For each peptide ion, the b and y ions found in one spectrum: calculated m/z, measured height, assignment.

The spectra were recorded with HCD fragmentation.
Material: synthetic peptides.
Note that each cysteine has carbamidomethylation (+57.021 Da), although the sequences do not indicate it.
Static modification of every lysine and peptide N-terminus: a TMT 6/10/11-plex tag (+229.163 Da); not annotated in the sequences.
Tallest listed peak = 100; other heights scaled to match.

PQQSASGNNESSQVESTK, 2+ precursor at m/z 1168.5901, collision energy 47
- 327.223 (8) [b1]
- 376.276 (69) [y1]
- 455.282 (100) [b2]
- 477.323 (35) [y2]
- 564.355 (53) [y3]
- 583.340 (74) [b3]
- 670.372 (60) [b4]
- 693.398 (25) [y4]
- 741.409 (34) [b5]
- 792.466 (10) [y5]
- 828.441 (15) [b6]
- 885.463 (12) [b7]
- 999.506 (14) [b8]
- 1007.557 (5) [y7]
- 1113.549 (7) [b9]
- 1242.591 (5) [b10]

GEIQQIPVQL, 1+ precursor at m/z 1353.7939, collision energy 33
- 260.160 (3) [y2]
- 416.234 (11) [b2]
- 456.282 (6) [y4]
- 529.318 (11) [b3]
- 569.366 (2) [y5]
- 657.377 (28) [b4]
- 785.435 (100) [b5]
- 898.520 (61) [b6]
- 995.572 (3) [b7]
- 1094.641 (5) [b8]
- 1222.699 (3) [b9]

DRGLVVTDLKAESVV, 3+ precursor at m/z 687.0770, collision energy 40
- 118.086 (10) [y1]
- 217.155 (11) [y2]
- 251.153 (6) [b2++]
- 279.664 (4) [b3++]
- 336.206 (9) [b4++]
- 345.197 (13) [b1]
- 385.740 (20) [b5++]
- 435.274 (21) [b6++]
- 485.798 (8) [b7++]
- 501.298 (4) [b2]
- 543.311 (100) [b8++]
- 599.853 (11) [b9++]
- 645.379 (5) [y10++]
- 671.404 (15) [b4]
- 770.472 (18) [b5]
- 778.482 (20) [b10++]
- 814.001 (8) [b11++]
- 861.524 (7) [y6]
- 869.541 (7) [b6]
- 878.522 (21) [b12++]
- 922.038 (12) [b13++]
- 974.608 (8) [y7]
- 1085.615 (23) [b8]
- 1089.635 (3) [y8]
- 1190.683 (4) [y9]
- 1198.699 (6) [b9]

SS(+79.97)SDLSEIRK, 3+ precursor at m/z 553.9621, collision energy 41
- 266.692 (7) [y2++]
- 317.202 (20) [b1]
- 323.234 (100) [y3++]
- 376.276 (83) [y1]
- 387.755 (4) [y4++]
- 431.271 (8) [y5++]
- 484.201 (2) [b2]
- 487.813 (81) [y6++]
- 545.327 (6) [y7++]
- 588.843 (10) [y8++]
- 645.461 (4) [y3]
- 686.260 (22) [b4]
- 799.344 (3) [b5]
- 861.536 (4) [y5]